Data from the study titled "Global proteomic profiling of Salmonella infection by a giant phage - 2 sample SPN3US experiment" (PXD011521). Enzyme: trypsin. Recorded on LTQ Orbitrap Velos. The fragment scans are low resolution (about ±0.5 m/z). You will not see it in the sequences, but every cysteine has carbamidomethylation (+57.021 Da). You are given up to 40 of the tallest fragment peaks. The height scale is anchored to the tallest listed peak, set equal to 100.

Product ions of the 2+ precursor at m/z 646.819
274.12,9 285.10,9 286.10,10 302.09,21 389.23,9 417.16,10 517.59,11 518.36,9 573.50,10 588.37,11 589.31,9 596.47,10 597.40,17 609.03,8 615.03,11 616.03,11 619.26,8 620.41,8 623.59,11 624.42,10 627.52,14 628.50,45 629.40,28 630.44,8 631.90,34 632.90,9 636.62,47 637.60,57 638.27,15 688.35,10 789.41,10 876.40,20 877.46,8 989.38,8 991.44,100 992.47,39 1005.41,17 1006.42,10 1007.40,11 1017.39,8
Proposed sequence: VW[Oxidation]DSTDALELK (confidence 0.75)
Matched peaks: 274.12 = a2; 302.09 = b2; 389.23 = y3; 417.16 = b3; 597.40 = y10++; 637.60 = prec-H2O++; 688.35 = y6; 789.41 = y7; 876.40 = y8; 877.46 = y8 M+1; 991.44 = y9; 992.47 = y9 M+1; 1005.41 = a9